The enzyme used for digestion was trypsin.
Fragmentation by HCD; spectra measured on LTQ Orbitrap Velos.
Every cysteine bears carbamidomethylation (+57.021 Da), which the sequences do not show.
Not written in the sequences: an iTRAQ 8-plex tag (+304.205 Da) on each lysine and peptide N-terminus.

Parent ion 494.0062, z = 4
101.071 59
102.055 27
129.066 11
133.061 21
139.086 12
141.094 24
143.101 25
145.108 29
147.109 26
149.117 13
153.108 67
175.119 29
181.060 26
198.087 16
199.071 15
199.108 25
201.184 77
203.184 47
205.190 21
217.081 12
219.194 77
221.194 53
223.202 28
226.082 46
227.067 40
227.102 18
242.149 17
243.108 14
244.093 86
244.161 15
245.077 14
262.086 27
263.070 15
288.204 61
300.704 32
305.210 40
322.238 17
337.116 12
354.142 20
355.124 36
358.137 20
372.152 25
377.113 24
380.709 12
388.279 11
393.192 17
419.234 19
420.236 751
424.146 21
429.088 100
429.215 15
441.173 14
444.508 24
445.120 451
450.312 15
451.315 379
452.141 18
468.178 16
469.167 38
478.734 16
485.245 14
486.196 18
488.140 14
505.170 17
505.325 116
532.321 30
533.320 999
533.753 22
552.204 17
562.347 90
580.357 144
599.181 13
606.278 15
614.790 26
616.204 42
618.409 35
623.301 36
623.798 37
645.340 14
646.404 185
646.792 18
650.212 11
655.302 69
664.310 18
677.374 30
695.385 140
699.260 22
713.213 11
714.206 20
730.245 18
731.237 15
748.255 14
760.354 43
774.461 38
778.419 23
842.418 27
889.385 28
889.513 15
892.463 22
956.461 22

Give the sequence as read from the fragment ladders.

The precursor m/z of 494.0062 at charge 4+ translates to a neutral mass of 1971.996 Da.

y-ion ladder, read starting at the C-terminus, from H2O plus a proton (19.018):
y1 451.315: +432.297 = K(+304.21)
y2 580.357: +129.042 = E
y3 695.385: +115.028 = D
y4 842.418: +147.033 = M(+15.99)
y5 956.461: +114.043 = N
Delta (MH+ - last y): 1016.54 = a gap, left open

b ions read from the N-terminal end; the starting point is a proton (1.007):
b1 420.236: +419.229 = D with the terminal +304.21
b2 533.320: +113.084 = L/I
b3 646.404: +113.084 = L/I
b4 774.461: +128.057 = Q

Given the precursor mass, the b ion at 774.461 and the y ion at 956.461 break bonds that are 243.09 apart: possibly D + Q, or E + N, or G + W

That gives DLLQ[243.09]NM[+15.9949]DEK; these steps do not settle the rest. L is written for L/I.

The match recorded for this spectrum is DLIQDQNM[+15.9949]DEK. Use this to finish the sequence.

243.09: DQ, 243.086 by calculation
Total: 1972.003 Da calculated, 1971.996 Da from the precursor.

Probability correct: 0.99
Peaks accounted for: immonium Q 101.071; immonium E 102.055; int(DE-28) 217.081; int(DE-18) 227.067; int(IQ) 242.149; int(QN) 243.108; int(QD) 244.093; int(DE) 245.077; int(NM[+15.9949]) 262.086; int(M[+15.9949]D) 263.070; cleaved tag 305.210; int(DQN) 358.137; int(QDQ) 372.152; int(NM[+15.9949]D) 377.113; b1 420.236; y1 451.315; y5^2 478.734; int(QDQN) 486.196; int(DQNM[+15.9949]) 505.170; a2 505.325; b2 533.320; y6-18^2 533.753; y2-18 562.347; y2 580.357; a3 618.409; b3 646.404; y8-18^2 655.302; y8^2 664.310; y3-18 677.374; y3 695.385; b4 774.461; y4-64 778.419; y4 842.418; y5-64 892.463; y5 956.461